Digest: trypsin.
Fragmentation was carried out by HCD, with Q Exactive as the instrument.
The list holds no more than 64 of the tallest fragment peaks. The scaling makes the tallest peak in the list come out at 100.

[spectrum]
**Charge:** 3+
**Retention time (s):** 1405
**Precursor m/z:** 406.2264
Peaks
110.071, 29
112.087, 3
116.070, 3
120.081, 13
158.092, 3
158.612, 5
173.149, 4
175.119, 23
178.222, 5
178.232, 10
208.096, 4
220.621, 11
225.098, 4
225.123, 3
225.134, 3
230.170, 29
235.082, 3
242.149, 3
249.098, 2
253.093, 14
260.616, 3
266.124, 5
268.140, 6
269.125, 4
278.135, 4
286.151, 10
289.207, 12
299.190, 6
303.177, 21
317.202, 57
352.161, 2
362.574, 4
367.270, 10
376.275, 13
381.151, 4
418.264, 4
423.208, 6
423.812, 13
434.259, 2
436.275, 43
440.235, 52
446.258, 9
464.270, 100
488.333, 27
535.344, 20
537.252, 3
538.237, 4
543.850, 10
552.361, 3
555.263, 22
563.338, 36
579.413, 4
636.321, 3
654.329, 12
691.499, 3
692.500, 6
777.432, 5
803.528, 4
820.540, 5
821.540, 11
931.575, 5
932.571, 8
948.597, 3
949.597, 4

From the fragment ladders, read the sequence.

With a charge of 3+, the precursor at m/z 406.2264 amounts to 1215.657 Da as a neutral molecule.

The y ions, taken from the C-terminus, build up from water plus a proton (19.018):
y1 175.119: +156.101 = R
y2 303.177: +128.058 = Q
y3 440.235: +137.058 = H
y4 555.263: +115.028 = D
y5 654.329: +99.066 = V
From the final y ion to the full peptide (MH+): 562.34 = an unassigned stretch

b fragments, read from the N-terminus, starting with one proton (1.007):
b1 317.202: +316.195 = S with the terminal +229.16
b2 464.270: +147.068 = F
b3 563.338: +99.068 = V
b5 777.432: +214.094 = a gap consistent with D + V
Spacing between the final b ion and MH+ minus water: 421.22 = an unassigned stretch

Matched to [TMT6plex]-SFVVDHQR, 1215.656 Da calc.

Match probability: 0.99
Peak identities:
mz,ion
110.071,imm(H)
112.087,imm(R-NH3)
120.081,imm(F)
158.092,y1-NH3+
175.119,y1+
220.621,y3++
225.098,int. DH-CO
230.170,cleaved tag
253.093,int. DH
266.124,int. HQ
278.135,y4++
286.151,y2-NH3+
289.207,a1+
303.177,y2+
317.202,b1+
352.161,int. VDH
381.151,int. DHQ
423.208,y3-NH3+
436.275,a2+
440.235,y3+
446.258,b2-H2O+
464.270,b2+
535.344,a3+
537.252,y4-H2O+
538.237,y4-NH3+
555.263,y4+
563.338,b3+
636.321,y5-H2O+
654.329,y5+
777.432,b5+